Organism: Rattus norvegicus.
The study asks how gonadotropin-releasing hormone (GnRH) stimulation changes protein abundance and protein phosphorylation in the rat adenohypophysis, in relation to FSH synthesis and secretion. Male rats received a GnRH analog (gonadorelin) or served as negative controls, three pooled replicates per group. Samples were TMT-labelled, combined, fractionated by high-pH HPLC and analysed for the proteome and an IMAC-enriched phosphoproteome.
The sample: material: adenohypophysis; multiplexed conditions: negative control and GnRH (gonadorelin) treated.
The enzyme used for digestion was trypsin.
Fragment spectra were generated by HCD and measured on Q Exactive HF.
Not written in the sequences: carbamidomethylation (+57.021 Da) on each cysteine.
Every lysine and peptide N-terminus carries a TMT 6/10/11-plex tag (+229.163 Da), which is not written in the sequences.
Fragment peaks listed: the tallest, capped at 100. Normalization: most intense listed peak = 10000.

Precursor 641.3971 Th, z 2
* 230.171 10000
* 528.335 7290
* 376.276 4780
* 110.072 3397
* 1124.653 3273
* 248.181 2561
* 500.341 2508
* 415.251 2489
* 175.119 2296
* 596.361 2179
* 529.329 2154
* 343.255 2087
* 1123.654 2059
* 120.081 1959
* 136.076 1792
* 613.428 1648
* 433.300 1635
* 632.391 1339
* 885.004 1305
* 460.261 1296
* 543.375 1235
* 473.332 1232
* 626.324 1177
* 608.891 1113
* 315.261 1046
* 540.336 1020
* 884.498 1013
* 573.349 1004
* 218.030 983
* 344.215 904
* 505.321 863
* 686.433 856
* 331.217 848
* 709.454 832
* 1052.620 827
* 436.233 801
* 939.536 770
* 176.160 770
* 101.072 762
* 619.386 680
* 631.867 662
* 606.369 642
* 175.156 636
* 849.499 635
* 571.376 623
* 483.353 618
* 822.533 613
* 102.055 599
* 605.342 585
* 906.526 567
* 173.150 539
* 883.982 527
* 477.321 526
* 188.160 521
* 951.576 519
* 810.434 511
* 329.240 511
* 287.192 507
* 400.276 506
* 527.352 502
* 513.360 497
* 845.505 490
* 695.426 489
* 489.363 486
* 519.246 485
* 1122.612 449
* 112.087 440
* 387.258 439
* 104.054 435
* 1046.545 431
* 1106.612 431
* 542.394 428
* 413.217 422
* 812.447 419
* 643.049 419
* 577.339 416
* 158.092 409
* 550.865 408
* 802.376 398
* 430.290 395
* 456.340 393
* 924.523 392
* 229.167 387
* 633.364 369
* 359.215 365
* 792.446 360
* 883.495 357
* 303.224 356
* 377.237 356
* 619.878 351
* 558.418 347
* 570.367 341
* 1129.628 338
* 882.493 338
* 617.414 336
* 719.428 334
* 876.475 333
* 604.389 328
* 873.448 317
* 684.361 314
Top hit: TELLYGK (confidence 99%)
PTMs: only the fixed ones
Calculated monoisotopic mass: 1280.7746 Da
Protein: Transforming, acidic coiled-coil containing protein 2 (Tacc2, A0A0G2K598)
Position in protein: 217-223
Residues whose order the peaks leave open: none
Interpreted peaks:
- 102.055: imm(E)
- 136.076: imm(Y)
- 230.171: cleaved tag
- 303.224: a1
- 331.217: b1
- 376.276: y1
- 433.300: y2
- 460.261: b2
- 573.349: b3
- 596.361: y3
- 632.391: precursor-H2O^2
- 686.433: b4
- 709.454: y4
- 822.533: y5
- 849.499: b5
- 906.526: b6
- 951.576: y6